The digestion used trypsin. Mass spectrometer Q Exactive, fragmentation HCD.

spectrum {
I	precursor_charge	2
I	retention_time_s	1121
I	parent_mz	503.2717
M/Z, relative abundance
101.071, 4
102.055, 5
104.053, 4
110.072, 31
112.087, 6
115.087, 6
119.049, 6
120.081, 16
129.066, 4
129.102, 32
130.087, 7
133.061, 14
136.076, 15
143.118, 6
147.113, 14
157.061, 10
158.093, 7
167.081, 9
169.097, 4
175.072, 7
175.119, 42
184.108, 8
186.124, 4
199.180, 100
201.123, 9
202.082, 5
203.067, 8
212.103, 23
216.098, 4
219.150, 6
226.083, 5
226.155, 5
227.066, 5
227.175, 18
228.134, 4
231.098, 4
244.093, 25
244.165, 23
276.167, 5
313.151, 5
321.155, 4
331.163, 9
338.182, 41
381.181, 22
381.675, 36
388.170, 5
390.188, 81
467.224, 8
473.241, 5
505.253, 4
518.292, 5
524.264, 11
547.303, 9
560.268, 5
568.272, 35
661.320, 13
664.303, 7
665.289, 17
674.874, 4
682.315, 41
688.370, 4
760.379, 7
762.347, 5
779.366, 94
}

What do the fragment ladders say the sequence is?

Charge 2+ and m/z 503.2717 put the neutral mass of the precursor at 1004.529 Da.

y ladder, read from the C-terminal end, beginning with water plus a proton (19.018):
y1 175.119: +156.101 = R
y2 338.182: +163.063 = Y
y3 467.224: +129.042 = E
y4 568.272: +101.048 = T
y5 682.315: +114.043 = N
y6 779.366: +97.051 = P
What is left from the last y ion to MH+: 226.17 = a gap consistent with L/I + L/I

From these steps alone: [gap 226.17]PNTEYR.

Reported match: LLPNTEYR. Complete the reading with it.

226.17: LL, 226.168 by calculation
Calculated mass 1004.529 Da; observed 1004.529 Da.

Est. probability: 0.99
Assignments:
199.180,a2
779.366,y6
390.188,y6 2+
175.119,y1
682.315,y5
338.182,y2
381.675,y6-NH3 2+
568.272,y4
212.103,int. PN
381.181,y6-H2O 2+
227.175,b2
665.289,y5-NH3
136.076,Imm-Y
184.108,int. PN-CO
467.224,y3
158.093,y1-NH3
664.303,y5-H2O
112.087,Imm-R-NH3
313.151,int. PNT
102.055,Imm-E
762.347,y6-NH3
216.098,int. NT
321.155,y2-NH3
231.098,int. TE